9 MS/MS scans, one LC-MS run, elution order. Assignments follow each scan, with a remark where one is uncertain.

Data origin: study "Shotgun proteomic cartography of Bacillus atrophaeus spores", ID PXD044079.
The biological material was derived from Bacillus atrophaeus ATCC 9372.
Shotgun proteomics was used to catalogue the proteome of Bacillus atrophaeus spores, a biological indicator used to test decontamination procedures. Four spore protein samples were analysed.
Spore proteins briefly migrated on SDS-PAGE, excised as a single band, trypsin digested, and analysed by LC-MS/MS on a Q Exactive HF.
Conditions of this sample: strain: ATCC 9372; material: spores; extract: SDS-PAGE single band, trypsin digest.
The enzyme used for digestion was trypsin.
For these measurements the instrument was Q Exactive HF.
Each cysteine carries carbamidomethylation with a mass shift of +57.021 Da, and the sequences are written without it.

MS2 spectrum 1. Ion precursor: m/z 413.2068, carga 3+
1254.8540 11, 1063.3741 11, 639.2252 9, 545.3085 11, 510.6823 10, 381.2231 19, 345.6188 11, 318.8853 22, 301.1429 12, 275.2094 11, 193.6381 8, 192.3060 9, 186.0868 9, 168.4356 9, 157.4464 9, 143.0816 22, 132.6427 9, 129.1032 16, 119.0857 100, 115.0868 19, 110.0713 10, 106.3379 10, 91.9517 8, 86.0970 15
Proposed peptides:
* AANEEATFEKK: 60%
* none of these: 40%
What each peak is: 275.2094 [y_2]; 143.0816 [b_2]; 129.1032 [y_1-H2O]; 115.0868 [a_2]

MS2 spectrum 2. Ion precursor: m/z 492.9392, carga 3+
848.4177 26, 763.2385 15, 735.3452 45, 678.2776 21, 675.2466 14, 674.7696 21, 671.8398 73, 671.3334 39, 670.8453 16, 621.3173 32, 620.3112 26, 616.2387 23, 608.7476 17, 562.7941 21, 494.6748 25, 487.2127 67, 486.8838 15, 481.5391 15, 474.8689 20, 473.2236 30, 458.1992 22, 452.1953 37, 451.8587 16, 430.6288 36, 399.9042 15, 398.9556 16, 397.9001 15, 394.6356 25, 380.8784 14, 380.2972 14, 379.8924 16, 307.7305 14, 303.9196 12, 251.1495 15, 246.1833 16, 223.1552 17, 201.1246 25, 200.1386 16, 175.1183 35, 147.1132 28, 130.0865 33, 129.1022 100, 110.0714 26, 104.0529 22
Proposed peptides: not identified

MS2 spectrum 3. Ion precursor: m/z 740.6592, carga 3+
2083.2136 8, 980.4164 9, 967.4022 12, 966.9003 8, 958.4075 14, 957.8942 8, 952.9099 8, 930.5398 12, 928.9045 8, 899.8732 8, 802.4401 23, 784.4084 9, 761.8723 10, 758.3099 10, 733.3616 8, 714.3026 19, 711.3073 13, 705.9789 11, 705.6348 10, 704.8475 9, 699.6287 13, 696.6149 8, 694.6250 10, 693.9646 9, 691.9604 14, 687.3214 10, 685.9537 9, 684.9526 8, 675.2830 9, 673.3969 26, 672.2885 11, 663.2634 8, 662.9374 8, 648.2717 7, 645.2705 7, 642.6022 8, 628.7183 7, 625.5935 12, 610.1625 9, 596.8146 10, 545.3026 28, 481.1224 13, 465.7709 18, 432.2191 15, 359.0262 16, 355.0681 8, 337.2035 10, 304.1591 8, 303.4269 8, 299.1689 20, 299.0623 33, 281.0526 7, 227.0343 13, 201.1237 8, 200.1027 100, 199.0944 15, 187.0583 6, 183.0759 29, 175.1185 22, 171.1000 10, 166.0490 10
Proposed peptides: unidentified

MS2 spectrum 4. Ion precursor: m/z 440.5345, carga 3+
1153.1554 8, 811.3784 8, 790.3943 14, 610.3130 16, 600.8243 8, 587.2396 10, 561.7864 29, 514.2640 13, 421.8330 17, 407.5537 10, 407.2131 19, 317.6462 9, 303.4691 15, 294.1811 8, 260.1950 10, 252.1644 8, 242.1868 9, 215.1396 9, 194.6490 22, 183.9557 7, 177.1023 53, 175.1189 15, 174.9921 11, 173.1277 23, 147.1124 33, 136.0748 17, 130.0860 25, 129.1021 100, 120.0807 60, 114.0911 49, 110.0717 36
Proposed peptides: unidentified

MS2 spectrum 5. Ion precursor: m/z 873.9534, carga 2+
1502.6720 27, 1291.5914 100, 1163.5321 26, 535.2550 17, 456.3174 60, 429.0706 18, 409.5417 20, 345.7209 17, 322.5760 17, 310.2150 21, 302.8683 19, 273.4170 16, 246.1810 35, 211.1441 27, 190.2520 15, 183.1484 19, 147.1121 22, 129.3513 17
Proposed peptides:
* GVVEDERGSAYQPIVK: 90%
Matched intensity: 63%
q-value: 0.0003
What each peak is: 147.1121 [y_1]; 246.1810 [y_2]; 456.3174 [y_4]; 1163.5321 [b_11]; 1291.5914 [b_12]; 183.1484 [int. PI-CO]; 211.1441 [int. PI]; 310.2150 [int. PIV]

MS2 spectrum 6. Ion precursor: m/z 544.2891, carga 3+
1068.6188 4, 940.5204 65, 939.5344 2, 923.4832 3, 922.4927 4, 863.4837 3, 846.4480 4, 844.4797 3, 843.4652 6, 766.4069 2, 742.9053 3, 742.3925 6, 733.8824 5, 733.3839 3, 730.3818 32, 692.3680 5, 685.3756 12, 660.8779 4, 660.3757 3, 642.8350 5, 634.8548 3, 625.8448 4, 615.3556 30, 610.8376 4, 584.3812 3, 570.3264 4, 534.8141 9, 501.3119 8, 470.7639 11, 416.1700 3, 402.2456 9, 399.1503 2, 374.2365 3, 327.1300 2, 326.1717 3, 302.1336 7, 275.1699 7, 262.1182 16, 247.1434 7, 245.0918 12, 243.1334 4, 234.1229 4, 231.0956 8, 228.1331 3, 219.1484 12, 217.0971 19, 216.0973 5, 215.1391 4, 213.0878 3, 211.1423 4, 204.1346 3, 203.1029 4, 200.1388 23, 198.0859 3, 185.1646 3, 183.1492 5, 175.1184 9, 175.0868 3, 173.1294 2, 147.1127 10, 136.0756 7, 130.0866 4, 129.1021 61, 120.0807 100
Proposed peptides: no peptide assigned

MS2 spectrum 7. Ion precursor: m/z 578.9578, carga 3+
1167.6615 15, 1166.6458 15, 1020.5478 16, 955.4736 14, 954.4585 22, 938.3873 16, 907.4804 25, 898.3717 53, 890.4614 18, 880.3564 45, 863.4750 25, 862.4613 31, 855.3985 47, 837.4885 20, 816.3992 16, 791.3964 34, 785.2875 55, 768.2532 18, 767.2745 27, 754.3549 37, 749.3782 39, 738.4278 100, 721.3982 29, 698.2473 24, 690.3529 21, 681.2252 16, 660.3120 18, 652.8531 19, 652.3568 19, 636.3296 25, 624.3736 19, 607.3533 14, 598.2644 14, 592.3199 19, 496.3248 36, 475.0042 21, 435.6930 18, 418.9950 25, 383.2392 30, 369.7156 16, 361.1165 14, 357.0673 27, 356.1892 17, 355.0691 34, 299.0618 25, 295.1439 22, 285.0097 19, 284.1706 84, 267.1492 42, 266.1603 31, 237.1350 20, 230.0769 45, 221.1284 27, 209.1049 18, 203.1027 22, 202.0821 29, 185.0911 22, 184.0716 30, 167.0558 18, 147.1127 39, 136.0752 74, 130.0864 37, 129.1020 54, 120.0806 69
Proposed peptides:
* NDMAHESLVNQLVHK: 99%
Matched intensity: 50%
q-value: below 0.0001
What each peak is: 147.1127 [y_1]; 284.1706 [y_2]; 383.2392 [y_3]; 496.3248 [y_4]; 624.3736 [y_5]; 738.4278 [y_6]; 369.7156 [y_6(2+)]; 837.4885 [y_7]; 1166.6458 [y_10]; 652.3568 [y_11(2+)]; 230.0769 [b_2]; 361.1165 [b_3]; 698.2473 [b_6]; 785.2875 [b_7]; 898.3717 [b_8]; 129.1020 [y_1-H2O]; 130.0864 [y_1-NH3]; 266.1603 [y_2-H2O]; 607.3533 [y_5-NH3]; 721.3982 [y_6-NH3]; 681.2252 [b_6-NH3]; 767.2745 [b_7-H2O]; 768.2532 [b_7-NH3]; 880.3564 [b_8-H2O]; 202.0821 [a_2]; 209.1049 [int. AH]; 237.1350 [int. VH]; 356.1892 [int. NQL]; 652.8531 [y_11(2+) isotope]

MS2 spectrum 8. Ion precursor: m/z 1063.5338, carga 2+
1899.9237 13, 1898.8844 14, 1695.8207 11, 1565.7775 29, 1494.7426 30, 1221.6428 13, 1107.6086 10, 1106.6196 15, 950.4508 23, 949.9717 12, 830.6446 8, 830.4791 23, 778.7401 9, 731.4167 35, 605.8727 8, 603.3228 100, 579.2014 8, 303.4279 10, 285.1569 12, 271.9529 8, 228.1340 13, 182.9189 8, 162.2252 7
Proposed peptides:
* VQGFEAGTDDYIVKPFSPR: 99%
Matched intensity: 71%
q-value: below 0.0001
What each peak is: 603.3228 [y_5]; 731.4167 [y_6]; 830.4791 [y_7]; 1106.6196 [y_9]; 1221.6428 [y_10]; 1494.7426 [y_13]; 1565.7775 [y_14]; 1898.8844 [y_17]; 949.9717 [y_17(2+)]; 228.1340 [b_2]; 285.1569 [b_3]

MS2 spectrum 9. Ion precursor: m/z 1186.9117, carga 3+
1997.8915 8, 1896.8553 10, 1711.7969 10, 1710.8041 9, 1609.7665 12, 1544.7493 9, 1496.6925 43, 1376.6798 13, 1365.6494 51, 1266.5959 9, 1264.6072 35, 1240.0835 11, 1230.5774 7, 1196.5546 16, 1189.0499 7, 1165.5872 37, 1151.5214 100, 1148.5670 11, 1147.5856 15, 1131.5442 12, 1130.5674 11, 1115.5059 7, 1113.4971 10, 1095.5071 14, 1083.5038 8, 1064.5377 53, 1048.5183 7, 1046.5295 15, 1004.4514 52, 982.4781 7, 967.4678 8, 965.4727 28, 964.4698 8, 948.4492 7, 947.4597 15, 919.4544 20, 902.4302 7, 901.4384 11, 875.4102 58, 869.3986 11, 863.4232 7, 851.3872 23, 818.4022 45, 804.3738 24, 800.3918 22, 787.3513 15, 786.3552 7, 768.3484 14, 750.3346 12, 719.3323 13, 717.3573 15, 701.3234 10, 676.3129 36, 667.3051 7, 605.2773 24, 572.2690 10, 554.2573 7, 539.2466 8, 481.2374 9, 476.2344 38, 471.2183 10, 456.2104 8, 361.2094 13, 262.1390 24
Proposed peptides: unidentified